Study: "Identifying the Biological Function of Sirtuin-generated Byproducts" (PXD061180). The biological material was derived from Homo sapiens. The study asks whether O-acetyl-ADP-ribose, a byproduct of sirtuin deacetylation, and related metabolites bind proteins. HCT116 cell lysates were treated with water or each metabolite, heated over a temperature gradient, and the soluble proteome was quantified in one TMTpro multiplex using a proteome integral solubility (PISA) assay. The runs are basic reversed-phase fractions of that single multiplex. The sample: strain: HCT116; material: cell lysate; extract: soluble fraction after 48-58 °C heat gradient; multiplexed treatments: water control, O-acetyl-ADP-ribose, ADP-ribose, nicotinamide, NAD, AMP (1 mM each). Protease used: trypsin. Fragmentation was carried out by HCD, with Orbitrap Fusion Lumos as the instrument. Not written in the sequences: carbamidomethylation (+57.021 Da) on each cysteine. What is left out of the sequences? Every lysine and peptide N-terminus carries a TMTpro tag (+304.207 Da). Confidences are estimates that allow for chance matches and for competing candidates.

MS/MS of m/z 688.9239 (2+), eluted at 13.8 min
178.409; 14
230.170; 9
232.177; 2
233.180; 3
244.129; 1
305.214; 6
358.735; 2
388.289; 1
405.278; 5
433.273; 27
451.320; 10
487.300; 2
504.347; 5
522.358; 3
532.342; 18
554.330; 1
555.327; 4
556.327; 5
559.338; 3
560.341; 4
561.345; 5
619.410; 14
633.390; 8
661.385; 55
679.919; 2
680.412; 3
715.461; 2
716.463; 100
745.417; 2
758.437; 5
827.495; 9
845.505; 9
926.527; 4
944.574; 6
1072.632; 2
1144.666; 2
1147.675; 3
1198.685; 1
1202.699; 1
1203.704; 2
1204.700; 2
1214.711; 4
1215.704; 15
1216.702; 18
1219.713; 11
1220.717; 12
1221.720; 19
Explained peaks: {"y1": 451.320, "y2": 522.358, "y3": 619.410, "y4": 716.463, "y4(2+)": 358.735, "y5": 845.505, "y6": 944.574, "b1": 433.273, "b2": 532.342, "b3": 661.385, "b4": 758.437, "b6": 926.527, "y5-H2O": 827.495, "a1": 405.278, "a2": 504.347, "a3": 633.390, "p-H2O(2+)": 679.919, "p-NH3(2+)": 680.412, "tag ion": 305.214}
Interpretation: QVEPPAK (0.99)
Molecular formula: C50[13C]14H107N11[15N]4O17 | Calculated monoisotopic mass: 1375.8320 Da | Matched intensity: 66% | Bonds covered: 6 of 6 | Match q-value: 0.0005 | From protein: Elongation factor 1-delta (EEF1D, P29692) | Order taken from the database: none